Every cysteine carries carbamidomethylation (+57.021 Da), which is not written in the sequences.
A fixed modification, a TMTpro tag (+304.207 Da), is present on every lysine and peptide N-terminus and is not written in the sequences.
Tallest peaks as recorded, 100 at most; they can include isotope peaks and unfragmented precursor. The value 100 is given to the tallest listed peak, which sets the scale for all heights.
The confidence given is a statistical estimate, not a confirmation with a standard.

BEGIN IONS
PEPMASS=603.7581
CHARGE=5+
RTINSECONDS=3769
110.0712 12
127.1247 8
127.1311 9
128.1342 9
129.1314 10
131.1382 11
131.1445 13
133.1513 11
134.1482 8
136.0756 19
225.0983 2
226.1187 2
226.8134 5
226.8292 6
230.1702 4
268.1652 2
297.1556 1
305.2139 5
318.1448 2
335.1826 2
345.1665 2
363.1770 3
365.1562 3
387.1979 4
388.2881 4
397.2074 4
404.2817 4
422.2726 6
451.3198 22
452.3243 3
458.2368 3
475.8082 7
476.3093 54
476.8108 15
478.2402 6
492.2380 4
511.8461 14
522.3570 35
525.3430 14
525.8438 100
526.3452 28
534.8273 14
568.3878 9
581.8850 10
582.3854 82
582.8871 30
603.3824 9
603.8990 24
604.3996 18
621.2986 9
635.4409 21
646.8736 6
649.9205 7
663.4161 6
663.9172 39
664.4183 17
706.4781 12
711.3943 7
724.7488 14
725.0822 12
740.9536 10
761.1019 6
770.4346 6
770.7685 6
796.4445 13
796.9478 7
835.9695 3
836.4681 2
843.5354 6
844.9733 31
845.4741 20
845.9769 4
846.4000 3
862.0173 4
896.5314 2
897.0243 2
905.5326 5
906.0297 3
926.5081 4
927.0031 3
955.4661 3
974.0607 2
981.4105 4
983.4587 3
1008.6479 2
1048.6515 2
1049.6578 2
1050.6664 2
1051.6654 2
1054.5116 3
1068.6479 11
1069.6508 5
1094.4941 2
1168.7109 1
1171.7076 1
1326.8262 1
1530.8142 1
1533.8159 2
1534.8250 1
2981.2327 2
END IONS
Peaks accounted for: {"451.3198": "y1 +K", "522.3570": "y2 +A", "635.4409": "y3 +L", "706.4781": "y4 +A", "843.5354": "y5 +H", "422.2726": "y5^2", "1068.6479": "y7 +PQ", "534.8273": "y7^2", "646.8736": "y9^2 +SH", "711.3943": "y10^2 +E", "796.4445": "y12^2 +GL", "844.9733": "y13^2 +P", "926.5081": "y14^2 +Y", "404.2817": "b1 +V", "476.3093": "b3^2 +DK", "525.8438": "b4^2 +V", "582.3854": "b5^2 +I", "1326.8262": "b6 +Y", "663.9172": "b6^2", "740.9536": "b8^2 +PG", "862.0173": "b10^2 +LE", "905.5326": "b11^2 +S", "974.0607": "b12^2 +H", "724.7488": "b14^3 +PQ", "770.4346": "b15^3 +H", "835.9695": "y13-H2O^2", "896.5314": "b11-H2O^2", "225.0983": "SH internal", "226.1187": "PQ internal", "268.1652": "PGL internal", "318.1448": "YPG internal", "363.1770": "HPQ internal", "397.2074": "PGLE internal", "621.2986": "PGLESH internal", "110.0712": "immonium H", "136.0756": "immonium Y", "305.2139": "cleaved tag", "127.1247": "reporter", "127.1311": "reporter", "128.1342": "reporter", "129.1314": "reporter", "131.1382": "reporter", "131.1445": "reporter", "133.1513": "reporter", "134.1482": "reporter", "452.3243": "y1 M+1", "476.8108": "b3^2 M+1", "526.3452": "b4^2 M+1", "582.8871": "b5^2 M+1", "664.4183": "b6^2 M+1", "725.0822": "b14^3 M+1", "770.7685": "b15^3 M+1", "796.9478": "y12^2 M+1", "836.4681": "y13-H2O^2 M+1", "845.4741": "y13^2 M+1", "845.9769": "y13^2 M+2", "906.0297": "b11^2 M+1", "927.0031": "y14^2 M+1", "1069.6508": "y7 M+1"}
What it could be:
  VDKVIYPGLESHPQHALAK (confidence 99%)
Modifications: only the fixed ones | Mass error: +0.2 ppm | Explained intensity: 80% | Cleavages seen: 16 of 18 | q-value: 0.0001 | Taxon: Bdellovibrio bacteriovorus | Residues whose order the peaks leave open: D2-K3, P13-Q14

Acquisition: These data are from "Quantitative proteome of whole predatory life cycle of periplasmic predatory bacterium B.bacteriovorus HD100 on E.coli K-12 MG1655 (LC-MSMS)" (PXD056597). Derived from Bdellovibrio bacteriovorus HD100. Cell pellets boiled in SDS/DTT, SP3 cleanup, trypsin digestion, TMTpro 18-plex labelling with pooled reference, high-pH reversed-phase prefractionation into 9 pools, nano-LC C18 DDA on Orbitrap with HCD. Sample conditions: strain: HD100 and K-12 MG1655; material: cell pellet; genotype: wild type; medium: Ca/HEPES buffer. The digestion used trypsin. The instrument used was Orbitrap Fusion Lumos.